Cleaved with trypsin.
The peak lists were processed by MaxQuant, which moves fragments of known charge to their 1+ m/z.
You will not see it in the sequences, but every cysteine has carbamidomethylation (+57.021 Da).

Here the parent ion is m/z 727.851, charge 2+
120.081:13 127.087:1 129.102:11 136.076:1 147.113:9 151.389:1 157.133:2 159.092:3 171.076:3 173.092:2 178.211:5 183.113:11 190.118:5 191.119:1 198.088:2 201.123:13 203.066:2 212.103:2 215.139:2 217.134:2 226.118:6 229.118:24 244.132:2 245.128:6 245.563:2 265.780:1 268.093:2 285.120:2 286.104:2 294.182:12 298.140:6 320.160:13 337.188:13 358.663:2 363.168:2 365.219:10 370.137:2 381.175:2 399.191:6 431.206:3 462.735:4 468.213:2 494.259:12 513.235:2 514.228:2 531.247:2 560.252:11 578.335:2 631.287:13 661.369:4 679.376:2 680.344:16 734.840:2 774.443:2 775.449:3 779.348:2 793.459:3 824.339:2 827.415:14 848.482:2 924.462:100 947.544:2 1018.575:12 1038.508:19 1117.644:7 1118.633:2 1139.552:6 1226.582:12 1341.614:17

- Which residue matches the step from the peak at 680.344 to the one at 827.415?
  The two peaks differ by 147.071; this matches phenylalanine (F), residue mass 147.068.

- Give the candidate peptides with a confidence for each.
  LDSTNPFWEAFK - 0.99

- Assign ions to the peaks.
  924.462  y7
229.118  b2
1038.508  y8
1341.614  y11
680.344  y5
827.415  y6
120.081  Imm-F
201.123  a2
631.287  int PFWEA
494.259  y4
1226.582  y10
294.182  y2
129.102  y1-H2O
560.252  int PFWE
365.219  y3
147.113  y1
399.191  b4-H2O
298.140  b3-H2O
1139.552  y9
245.128  int PF
462.735  y7^2
431.206  int PFW
159.092  Imm-W
531.247  b5
513.235  b5-H2O
217.134  int PF-CO
212.103  int NP
203.066  int DS

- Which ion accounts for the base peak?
  m/z 924.462 is assigned as y7, that is, the last 7 residues (PFWEAFK), charge 1+.